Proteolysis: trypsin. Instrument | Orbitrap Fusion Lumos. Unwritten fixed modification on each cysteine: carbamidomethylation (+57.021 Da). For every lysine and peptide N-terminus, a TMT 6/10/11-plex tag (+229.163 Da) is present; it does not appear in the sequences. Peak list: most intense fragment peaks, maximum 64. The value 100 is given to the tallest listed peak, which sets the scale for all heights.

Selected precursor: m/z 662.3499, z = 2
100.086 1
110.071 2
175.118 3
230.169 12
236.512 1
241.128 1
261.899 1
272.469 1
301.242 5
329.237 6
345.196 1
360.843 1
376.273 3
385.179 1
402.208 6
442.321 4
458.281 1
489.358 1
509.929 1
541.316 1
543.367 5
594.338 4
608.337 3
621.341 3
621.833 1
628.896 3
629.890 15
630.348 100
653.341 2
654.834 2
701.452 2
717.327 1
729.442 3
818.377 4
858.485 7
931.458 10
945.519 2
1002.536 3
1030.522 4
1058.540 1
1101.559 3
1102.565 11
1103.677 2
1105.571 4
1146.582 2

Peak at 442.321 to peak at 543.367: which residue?
Peak-to-peak difference 101.046; matches threonine (T), residue mass 101.048.

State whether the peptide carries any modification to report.
Yes. Mods: oxidation on M8.

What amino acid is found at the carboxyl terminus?
R, that is, arginine.

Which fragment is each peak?
175.118 = y1 | 329.237 = b1 | 442.321 = b2 | 543.367 = b3 | 729.442 = b4 | 858.485 = b5 | 945.519 = b6 | 1002.536 = b7 | 402.208 = y4-64 | 717.327 = y6-64 | 818.377 = y7-64 | 931.458 = y8-64 | 301.242 = a1 | 701.452 = a4 | 630.348 = precursor-64^2 | 653.341 = precursor-18^2 | 230.169 = intact tag

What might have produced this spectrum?
#1 VLTWESGM(+15.99)R (confidence 99%)

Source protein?
Collagen type XII alpha 1 chain (COL12A1, A0ABI7XGY5), residues 2413 to 2421.

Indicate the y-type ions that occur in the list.
y1.

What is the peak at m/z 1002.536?
The peak at m/z 1002.536 is the ion b7, which here means the first 7 residues (VLTWESG), charge 1+.

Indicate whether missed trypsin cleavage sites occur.
None.